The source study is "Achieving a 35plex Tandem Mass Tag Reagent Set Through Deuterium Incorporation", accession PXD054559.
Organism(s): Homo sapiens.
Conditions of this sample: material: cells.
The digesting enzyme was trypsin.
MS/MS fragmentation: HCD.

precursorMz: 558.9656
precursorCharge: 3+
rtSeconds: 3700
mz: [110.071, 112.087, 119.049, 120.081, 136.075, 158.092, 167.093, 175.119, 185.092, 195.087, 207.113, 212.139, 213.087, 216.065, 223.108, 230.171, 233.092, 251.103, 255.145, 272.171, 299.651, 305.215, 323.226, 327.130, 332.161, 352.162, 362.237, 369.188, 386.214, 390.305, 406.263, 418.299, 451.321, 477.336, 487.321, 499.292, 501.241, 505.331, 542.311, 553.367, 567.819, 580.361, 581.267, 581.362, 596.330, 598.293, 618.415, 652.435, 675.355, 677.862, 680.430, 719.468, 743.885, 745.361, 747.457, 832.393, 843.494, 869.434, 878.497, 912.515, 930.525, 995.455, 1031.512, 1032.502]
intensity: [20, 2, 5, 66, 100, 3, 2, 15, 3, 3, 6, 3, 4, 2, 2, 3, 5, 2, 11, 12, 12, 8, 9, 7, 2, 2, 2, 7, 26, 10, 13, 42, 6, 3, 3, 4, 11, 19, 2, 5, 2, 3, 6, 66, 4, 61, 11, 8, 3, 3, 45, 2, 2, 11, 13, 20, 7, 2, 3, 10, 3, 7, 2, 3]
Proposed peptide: (tmtpro)-IYVYSFPDNPR - confident, 99%
PTMs: a TMTpro tag on the N-terminus; Theoretical neutral mass: 1673.8738 Da; Bond coverage: 10 of 10; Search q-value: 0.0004; From protein: WD repeat domain phosphoinositide-interacting protein 4 (WDR45, Q9Y484); Residues: 123-133; Observed mass: 1673.875 Da; Order not fixed by the main ion series: none
Ion assignments:
  112.09 immonium R-NH3
  120.08 immonium F
  136.08 immonium Y
  158.09 y1-NH3
  175.12 y1
  185.09 internal PD-CO
  213.09 internal PD
  223.11 internal YS-CO
  233.09 internal YS-H2O
  251.10 internal YS
  255.15 y2-NH3
  272.17 y2
  299.65 y5 2+
  305.22 whole tag
  327.13 internal PDN
  332.16 internal SFP
  369.19 y3-NH3
  386.21 y3
  390.31 a1
  418.30 b1
  501.24 y4
  553.37 a2
  581.27 y5-NH3
  581.36 b2
  598.29 y5
  652.44 a3
  680.43 b3
  745.36 y6
  832.39 y7
  843.49 b4
  912.52 b5-H2O
  930.53 b5
  995.46 y8